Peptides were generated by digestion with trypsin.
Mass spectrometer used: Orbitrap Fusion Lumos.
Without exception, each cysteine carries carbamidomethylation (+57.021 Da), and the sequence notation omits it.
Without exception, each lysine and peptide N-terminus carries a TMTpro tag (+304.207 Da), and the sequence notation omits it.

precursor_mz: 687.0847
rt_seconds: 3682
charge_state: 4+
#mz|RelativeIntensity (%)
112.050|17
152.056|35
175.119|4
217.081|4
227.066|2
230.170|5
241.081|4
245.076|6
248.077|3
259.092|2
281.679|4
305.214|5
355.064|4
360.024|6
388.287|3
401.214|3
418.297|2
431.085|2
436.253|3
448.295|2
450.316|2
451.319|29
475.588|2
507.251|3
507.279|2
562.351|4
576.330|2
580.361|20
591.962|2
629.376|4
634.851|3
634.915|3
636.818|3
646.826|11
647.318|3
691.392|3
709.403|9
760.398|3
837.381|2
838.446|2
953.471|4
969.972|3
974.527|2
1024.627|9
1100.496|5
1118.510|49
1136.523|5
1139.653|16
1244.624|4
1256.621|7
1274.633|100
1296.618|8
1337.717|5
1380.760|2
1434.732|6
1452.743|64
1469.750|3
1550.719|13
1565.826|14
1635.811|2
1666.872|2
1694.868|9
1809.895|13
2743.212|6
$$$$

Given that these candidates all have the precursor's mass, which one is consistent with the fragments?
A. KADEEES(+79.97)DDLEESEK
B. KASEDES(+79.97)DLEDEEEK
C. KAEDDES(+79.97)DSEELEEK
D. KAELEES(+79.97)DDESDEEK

B; KASEDES(+79.97)DLEDEEEK.

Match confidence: almost certain, 99%
Assignments: b8-H3PO4 = 1452.743, y1 = 451.319, y2 = 580.361, b5 = 1139.653, b9-H3PO4 = 1565.826, b11-H3PO4 = 1809.895, b8 = 1550.719, b10-H3PO4 = 1694.868, b4 = 1024.627, y3 = 709.403, intact tag = 305.214, b7-H3PO4 = 1337.717, y2-H2O = 562.351, y5 = 953.471, y2-H2O++ = 281.679, y3-H2O = 691.392, b12-H3PO4++ = 969.972, b6++ = 634.851, b3++ = 448.295, y4 = 838.446